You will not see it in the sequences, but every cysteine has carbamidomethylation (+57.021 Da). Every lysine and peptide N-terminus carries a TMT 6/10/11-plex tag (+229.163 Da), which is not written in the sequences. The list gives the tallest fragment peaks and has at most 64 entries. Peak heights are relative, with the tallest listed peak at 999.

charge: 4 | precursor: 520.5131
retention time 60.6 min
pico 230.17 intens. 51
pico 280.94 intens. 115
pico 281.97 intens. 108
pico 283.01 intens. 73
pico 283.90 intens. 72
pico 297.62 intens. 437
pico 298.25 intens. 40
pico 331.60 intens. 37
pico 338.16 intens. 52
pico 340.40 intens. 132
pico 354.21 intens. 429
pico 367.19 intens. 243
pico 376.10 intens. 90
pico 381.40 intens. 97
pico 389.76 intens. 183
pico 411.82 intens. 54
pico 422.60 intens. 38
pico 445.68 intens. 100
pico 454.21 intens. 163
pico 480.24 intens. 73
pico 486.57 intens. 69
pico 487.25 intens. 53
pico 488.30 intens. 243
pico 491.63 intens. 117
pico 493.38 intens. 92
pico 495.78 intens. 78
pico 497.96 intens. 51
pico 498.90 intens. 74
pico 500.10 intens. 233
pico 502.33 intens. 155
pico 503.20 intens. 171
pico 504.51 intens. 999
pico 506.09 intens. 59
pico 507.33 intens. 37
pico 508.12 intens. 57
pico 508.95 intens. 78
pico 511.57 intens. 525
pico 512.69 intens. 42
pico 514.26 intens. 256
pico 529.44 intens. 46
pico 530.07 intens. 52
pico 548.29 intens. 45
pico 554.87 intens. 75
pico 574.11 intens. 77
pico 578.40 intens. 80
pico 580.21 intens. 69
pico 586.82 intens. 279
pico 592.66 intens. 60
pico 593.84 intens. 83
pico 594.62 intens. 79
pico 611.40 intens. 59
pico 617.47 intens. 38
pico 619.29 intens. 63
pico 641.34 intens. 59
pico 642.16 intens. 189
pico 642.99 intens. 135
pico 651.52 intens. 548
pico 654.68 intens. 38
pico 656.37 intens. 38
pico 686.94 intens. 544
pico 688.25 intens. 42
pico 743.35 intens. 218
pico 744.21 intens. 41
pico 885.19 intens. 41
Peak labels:
* 338.16 = y2 +YR
* 586.82 = y9²⁺
* 651.52 = y10²⁺ +E
* 686.94 = y11²⁺ +A
* 743.35 = y12²⁺ +L
* 367.19 = b1 +H
* 480.24 = b2 +L
* 297.62 = b3²⁺ +N
* 354.21 = b4²⁺ +L
* 389.76 = b5²⁺ +A
* 454.21 = b6²⁺ +E
* 511.57 = b7²⁺ +N
* 554.87 = b8²⁺ +S
* 502.33 = b7-H2O²⁺
Sequences that fit:
1. HLNLAENSSYM[+15.9949]HVYR (confident, 99%)
PTMs: oxidation on M11; Molecular formula: C88[13C]4H140N25[15N]O27S; Calculated monoisotopic mass: 2078.0206 Da; Precursor mass error: +1.3 ppm; Cleavages seen: 9 of 14; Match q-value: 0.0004; Protein: Protein kinase C and casein kinase substrate in neurons protein 1 (Pacsin1, Q61644); Residues: 252-266; Taxon: Mus musculus; Measured neutral mass: 2078.023 Da; Residues the ladder does not order: S9-V13, Y14-R15

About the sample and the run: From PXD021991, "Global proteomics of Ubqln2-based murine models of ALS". The study covers Homo sapiens and Mus musculus. Protein cleavage by trypsin. MS/MS fragmentation: CID. Fragment tolerance: 0.5 m/z.